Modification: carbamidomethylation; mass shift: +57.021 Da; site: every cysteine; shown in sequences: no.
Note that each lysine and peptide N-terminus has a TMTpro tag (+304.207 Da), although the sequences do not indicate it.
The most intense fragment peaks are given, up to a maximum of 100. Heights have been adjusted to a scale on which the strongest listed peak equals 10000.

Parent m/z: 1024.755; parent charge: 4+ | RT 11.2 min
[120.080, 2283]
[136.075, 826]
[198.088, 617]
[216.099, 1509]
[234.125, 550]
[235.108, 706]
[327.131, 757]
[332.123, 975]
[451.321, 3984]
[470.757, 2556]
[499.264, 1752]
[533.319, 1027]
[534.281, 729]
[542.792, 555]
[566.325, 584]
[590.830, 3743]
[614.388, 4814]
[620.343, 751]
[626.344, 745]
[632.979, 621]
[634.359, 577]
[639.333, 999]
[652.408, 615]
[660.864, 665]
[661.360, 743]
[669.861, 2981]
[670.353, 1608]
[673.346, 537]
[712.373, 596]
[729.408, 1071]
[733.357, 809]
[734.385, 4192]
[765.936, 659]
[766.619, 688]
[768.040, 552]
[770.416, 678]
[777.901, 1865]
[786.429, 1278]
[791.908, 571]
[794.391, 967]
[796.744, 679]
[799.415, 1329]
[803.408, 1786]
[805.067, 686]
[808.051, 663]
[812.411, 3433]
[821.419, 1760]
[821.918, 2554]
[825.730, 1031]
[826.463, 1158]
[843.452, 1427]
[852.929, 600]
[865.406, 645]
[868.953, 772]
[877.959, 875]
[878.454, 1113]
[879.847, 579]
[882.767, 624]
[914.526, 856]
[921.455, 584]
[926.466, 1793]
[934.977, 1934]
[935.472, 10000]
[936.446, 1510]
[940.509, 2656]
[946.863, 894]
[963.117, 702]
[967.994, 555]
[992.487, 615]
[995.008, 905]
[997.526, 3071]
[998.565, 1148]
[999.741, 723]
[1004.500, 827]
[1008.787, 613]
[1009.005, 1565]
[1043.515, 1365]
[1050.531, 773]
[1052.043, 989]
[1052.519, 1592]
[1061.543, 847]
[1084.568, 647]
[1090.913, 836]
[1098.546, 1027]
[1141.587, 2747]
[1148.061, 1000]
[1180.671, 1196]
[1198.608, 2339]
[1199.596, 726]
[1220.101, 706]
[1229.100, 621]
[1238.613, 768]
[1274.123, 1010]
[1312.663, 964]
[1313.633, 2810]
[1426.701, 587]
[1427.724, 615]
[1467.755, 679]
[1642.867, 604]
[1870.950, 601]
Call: LAYSSAM[Oxidation]LSSAESSLDFSQSSSLLNGGSGPGGDYK via the M+1 peak
How sure: 0.70
Competing matches: LAYSSAM[Oxidation]LSSAESSLDFSQSSSLLN[Deamidated]GGSGPGGDYK (0.20)
The extra dalton could be deamidation or an isotope peak.
Protein match: Neurofilament medium polypeptide (NEFM, P07197) | Protein positions: 61-95 | Protein's organism: Homo sapiens | Measured neutral mass: 4094.991 Da (M+1 peak)
Matched peaks for the leading candidate: y2+ = 614.388, y1+ = 451.321, y7+ = 997.526, y9+ = 1141.587, y6+ = 940.509, y6++ = 470.757, y10+ = 1198.608, Imm-F = 120.080, y7++ = 499.264, y5+ = 843.452, y4+ = 786.429, b5+ = 826.463, y3+ = 729.408, y23-NH3++ = 1274.123, y11+ = 1312.663, Imm-Y = 136.075, internal PGGD = 327.131, y8-NH3++ = 534.281, y8+ = 1084.568, b3+ = 652.408, y3-NH3+ = 712.373, y8++ = 542.792

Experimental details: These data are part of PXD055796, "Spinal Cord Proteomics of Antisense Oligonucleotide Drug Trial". The sample was sourced from Homo sapiens. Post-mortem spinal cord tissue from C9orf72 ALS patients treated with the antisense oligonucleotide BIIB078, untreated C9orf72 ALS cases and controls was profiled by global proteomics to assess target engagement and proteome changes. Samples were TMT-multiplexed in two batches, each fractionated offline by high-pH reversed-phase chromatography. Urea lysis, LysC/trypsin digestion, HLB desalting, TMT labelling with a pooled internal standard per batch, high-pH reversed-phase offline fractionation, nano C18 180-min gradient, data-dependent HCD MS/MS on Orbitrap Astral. Conditions of this sample: run type: fraction series; material: spinal cord tissue; extract: high-pH reversed-phase peptide fraction; fraction: 87. Digestion enzyme: trypsin. Acquisition: HCD on Orbitrap Astral.